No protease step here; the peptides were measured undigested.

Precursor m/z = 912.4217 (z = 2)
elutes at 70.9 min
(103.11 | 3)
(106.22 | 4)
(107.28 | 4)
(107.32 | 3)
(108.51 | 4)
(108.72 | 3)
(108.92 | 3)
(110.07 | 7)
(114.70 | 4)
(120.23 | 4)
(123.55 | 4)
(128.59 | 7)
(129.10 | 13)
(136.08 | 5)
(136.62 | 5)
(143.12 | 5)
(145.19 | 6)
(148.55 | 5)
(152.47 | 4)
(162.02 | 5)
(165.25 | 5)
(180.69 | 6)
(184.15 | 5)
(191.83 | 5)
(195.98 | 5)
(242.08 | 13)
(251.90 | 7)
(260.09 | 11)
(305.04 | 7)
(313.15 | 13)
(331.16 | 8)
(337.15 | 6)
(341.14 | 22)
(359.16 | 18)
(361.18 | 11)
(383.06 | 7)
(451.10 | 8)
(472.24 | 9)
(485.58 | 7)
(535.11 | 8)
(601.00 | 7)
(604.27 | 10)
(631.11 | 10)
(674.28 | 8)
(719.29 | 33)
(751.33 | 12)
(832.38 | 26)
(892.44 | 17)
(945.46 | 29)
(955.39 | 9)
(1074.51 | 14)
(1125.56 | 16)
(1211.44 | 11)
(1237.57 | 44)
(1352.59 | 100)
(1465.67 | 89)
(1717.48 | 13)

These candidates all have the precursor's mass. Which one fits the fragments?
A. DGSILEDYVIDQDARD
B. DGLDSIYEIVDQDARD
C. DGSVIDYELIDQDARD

Pick C, DGSVIDYELIDQDARD.

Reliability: 0.99
Fragment assignments: 136.08 is immonium Y, 242.08 is b3-H2O, 260.09 is b3, 331.16 is a4, 341.14 is b4-H2O, 359.16 is b4, 361.18 is y3, 472.24 is b5, 604.27 is y5, 719.29 is y6, 832.38 is y7, 945.46 is y8, 1074.51 is y9, 1237.57 is y10, 1352.59 is y11, 1465.67 is y12